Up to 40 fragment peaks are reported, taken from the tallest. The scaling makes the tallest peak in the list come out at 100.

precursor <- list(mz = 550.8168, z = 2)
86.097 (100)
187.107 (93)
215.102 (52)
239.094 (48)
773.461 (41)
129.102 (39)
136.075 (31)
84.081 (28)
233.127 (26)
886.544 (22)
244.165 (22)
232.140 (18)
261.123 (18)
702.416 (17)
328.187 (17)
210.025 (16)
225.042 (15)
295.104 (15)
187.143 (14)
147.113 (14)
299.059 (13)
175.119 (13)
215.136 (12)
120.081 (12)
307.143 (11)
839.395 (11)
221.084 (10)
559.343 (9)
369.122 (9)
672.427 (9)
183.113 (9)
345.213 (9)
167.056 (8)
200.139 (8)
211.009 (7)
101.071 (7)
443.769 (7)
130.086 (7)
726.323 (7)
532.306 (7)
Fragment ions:
imm. K-NH3 84.081
imm. L/I 86.097
imm. Q 101.071
y1-H2O 129.102
y1-NH3 130.086
y1 147.113
a2 187.107
b2 215.102
b3 328.187
y8 2+ 443.769
y4 532.306
y6 702.416
y7 773.461
y8 886.544
Matches:
1) DVIAAVQKEK: secure
Matched intensity: 54%
Order not shown by the fragments: D1-V2, A5-V6, Q7-E9

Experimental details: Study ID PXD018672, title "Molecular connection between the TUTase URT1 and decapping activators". Organism: Arabidopsis thaliana. Proteolysis was carried out with trypsin.